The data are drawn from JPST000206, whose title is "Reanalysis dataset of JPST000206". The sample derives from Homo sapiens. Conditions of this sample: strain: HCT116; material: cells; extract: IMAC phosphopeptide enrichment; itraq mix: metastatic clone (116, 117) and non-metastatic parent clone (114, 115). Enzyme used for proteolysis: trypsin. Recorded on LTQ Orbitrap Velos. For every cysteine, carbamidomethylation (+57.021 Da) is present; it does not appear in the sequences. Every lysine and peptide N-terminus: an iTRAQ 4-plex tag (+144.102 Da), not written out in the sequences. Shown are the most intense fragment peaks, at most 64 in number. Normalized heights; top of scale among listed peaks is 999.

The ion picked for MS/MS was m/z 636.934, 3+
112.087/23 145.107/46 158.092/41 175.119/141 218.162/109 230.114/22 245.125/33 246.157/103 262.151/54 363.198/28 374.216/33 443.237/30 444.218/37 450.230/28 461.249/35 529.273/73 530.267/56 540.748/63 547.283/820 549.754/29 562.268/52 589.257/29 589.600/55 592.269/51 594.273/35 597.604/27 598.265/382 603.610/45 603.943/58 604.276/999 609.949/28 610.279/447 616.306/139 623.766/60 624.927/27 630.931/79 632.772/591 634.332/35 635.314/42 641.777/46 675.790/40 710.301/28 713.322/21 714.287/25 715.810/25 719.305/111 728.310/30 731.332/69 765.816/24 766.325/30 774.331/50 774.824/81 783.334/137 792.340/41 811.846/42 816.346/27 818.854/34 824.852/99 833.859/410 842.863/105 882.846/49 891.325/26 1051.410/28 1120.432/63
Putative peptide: TQSSSCERDS[+79.9663]PSTSR, probability 99%
Formula: C66[13C]3H118N24[15N]O34PS | Calculated monoisotopic mass: 1907.7802 Da | Intensity explained: 66% | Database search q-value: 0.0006 | Taxon: Homo sapiens
Peak annotations:
112.087/23 [immonium R-NH3] 145.107/46 [n/a] 158.092/41 [y1-NH3] 175.119/141 [y1] 218.162/109 [a1] 230.114/22 [n/a] 245.125/33 [y2-NH3] 246.157/103 [b1] 262.151/54 [y2] 363.198/28 [y3] 374.216/33 [b2] 443.237/30 [b3-H2O] 444.218/37 [b3-NH3] 450.230/28 [y4] 461.249/35 [b3] 529.273/73 [y5-H2O] 530.267/56 [b4-H2O] 540.748/63 [b8 2+] 547.283/820 [y5] 549.754/29 [n/a] 562.268/52 [n/a] 589.257/29 [b9-H2O 2+] 589.600/55 [n/a] 592.269/51 [n/a] 594.273/35 [n/a] 597.604/27 [n/a] 598.265/382 [b9 2+] 603.610/45 [n/a] 603.943/58 [n/a] 604.276/999 [parent-H3PO4 3+] 609.949/28 [n/a] 610.279/447 [n/a] 616.306/139 [y6-H3PO4] 623.766/60 [n/a] 624.927/27 [n/a] 630.931/79 [parent-H2O 3+] 632.772/591 [b10-H3PO4 2+] 634.332/35 [n/a] 635.314/42 [b5] 641.777/46 [n/a] 675.790/40 [y12-H3PO4 2+] 710.301/28 [n/a] 713.322/21 [n/a] 714.287/25 [y6] 715.810/25 [n/a] 719.305/111 [y13-H3PO4 2+] 728.310/30 [n/a] 731.332/69 [y7-H3PO4] 765.816/24 [n/a] 766.325/30 [n/a] 774.331/50 [n/a] 774.824/81 [n/a] 783.334/137 [y14-H3PO4 2+] 792.340/41 [n/a] 811.846/42 [n/a] 816.346/27 [n/a] 818.854/34 [b14-H3PO4 2+] 824.852/99 [n/a] 833.859/410 [n/a] 842.863/105 [n/a] 882.846/49 [n/a] 891.325/26 [n/a] 1051.410/28 [n/a] 1120.432/63 [n/a]